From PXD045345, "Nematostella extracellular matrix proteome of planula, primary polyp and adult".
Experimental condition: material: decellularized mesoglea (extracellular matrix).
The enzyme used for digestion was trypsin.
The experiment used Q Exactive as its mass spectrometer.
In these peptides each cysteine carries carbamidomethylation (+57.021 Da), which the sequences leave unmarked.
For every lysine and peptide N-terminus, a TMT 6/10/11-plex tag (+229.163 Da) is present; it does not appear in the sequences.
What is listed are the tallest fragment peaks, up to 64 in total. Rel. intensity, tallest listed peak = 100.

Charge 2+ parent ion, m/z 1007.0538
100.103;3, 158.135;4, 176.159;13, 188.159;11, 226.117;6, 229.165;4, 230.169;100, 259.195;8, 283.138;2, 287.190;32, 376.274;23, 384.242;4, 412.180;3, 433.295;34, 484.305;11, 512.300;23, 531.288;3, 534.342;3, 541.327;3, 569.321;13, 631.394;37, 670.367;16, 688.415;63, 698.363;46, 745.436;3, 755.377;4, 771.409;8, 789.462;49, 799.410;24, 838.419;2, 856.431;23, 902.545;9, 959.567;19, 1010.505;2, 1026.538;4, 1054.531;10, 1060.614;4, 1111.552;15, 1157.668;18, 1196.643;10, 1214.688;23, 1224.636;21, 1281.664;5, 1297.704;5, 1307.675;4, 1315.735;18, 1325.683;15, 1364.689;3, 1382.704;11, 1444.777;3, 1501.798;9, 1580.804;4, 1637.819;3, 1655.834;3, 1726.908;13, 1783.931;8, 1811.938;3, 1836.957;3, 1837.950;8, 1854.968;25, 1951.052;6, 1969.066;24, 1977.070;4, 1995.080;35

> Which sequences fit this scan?
GPQGETGPTGLTGPTGK, very strong, 99%

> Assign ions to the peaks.
internal PQ 226.117
whole tag 230.169
a1+ 259.195
internal PQG 283.138
b1+ 287.190
y1+ 376.274
b2+ 384.242
internal PQGE 412.180
y2+ 433.295
a3+ 484.305
b3+ 512.300
y3+ 534.342
a4+ 541.327
b4+ 569.321
y4+ 631.394
a5+ 670.367
y5+ 688.415
b5+ 698.363
y6+ 789.462
b6+ 799.410
b7-H2O+ 838.419
b7+ 856.431
y7+ 902.545
y8+ 959.567
a9+ 1026.538
b9+ 1054.531
y9+ 1060.614
b10+ 1111.552
y10+ 1157.668
a11+ 1196.643
y11+ 1214.688
b11+ 1224.636
b12-H2O+ 1307.675
y12+ 1315.735
b12+ 1325.683
b13-H2O+ 1364.689
b13+ 1382.704
y13+ 1444.777
y14+ 1501.798
b15+ 1580.804
b16+ 1637.819
y16+ 1726.908

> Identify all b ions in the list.
b1, b2, b3, b4, b5, b6, b7, b9, b10, b11, b12, b13, b15 and b16.

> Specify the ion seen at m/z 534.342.
At m/z 534.342 the ion is y3+, which denotes the last 3 residues (TGK), charge 1+.

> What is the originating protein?
Uncharacterized protein (NEMVEDRAFT_v1g204742, A7S046), residues 642 to 658.